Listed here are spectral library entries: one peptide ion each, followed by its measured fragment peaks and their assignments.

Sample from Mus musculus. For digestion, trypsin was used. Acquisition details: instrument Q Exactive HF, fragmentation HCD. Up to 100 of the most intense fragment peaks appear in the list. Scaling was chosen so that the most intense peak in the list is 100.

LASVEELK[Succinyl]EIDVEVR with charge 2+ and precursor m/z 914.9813
(102.055 3) = imm(E)
(110.072 10)
(120.081 6)
(129.103 10)
(136.075 6)
(140.117 3)
(141.102 8)
(157.133 38) = a2
(158.092 5) = y1-NH3
(159.077 7) = internal AS
(159.112 50) = internal SV-CO
(169.096 4) = internal SV-H2O
(175.119 54) = y1
(184.096 36)
(185.128 68) = b2
(187.108 34) = internal SV
(201.123 9) = internal VE-CO
(212.102 4)
(215.138 4) = internal EL-CO
(227.138 5)
(229.118 19) = internal VE
(240.134 16) = internal ASV-H2O
(243.135 7) = internal EL
(254.150 80) = b3-H2O
(257.160 4) = y2-NH3
(258.144 5) = internal ASV
(259.092 21) = internal EE
(272.160 62) = b3
(274.187 75) = y2
(298.139 9) = internal SVE-H2O
(304.669 4)
(314.170 4)
(316.150 20) = internal SVE
(325.224 23)
(342.203 10) = internal LK[Succinyl]
(343.235 17)
(353.218 29) = b4-H2O
(354.165 9) = internal EEL-H2O
(358.160 22) = internal K[Succinyl]E
(365.180 6)
(369.175 5)
(371.234 7)
(372.176 16) = internal EEL
(383.190 7)
(387.187 13) = internal ASVE
(403.229 52) = y3
(411.225 6)
(425.198 3)
(427.183 15)
(429.235 3)
(437.238 6)
(443.215 5) = internal DVEV
(445.193 16) = internal SVEE
(453.236 11) = internal ELK[Succinyl]-H2O
(454.262 4)
(455.246 3)
(471.246 17) = internal ELK[Succinyl]
(472.268 5)
(482.260 13) = b5-H2O
(498.216 6)
(500.273 8) = b5
(502.298 76) = y4
(512.235 4)
(516.228 8)
(540.266 16)
(544.283 4) = y8++
(556.298 4)
(558.276 7)
(571.314 3)
(582.276 11)
(583.291 5)
(584.301 5)
(586.269 6) = internal K[Succinyl]EID
(600.287 9) = internal EELK[Succinyl]
(601.322 9) = a6
(611.303 13) = b6-H2O
(617.325 71) = y5
(629.314 15) = b6
(653.347 5)
(730.409 56) = y6
(742.396 5) = b7
(768.370 4)
(841.440 8) = y7-H2O
(842.429 5) = y7-NH3
(859.450 100) = y7
(970.503 3) = b8
(987.550 12)
(988.536 6)
(1087.563 68) = y8
(1100.614 5)
(1200.643 35) = y9
(1229.659 4)
(1311.685 7) = y10-H2O
(1329.689 28) = y10
(1358.719 6)
(1359.700 4)
(1440.703 5)
(1458.735 33) = y11
(1557.799 5) = y12
(1644.821 5) = y13
Estimated confidence: 0.90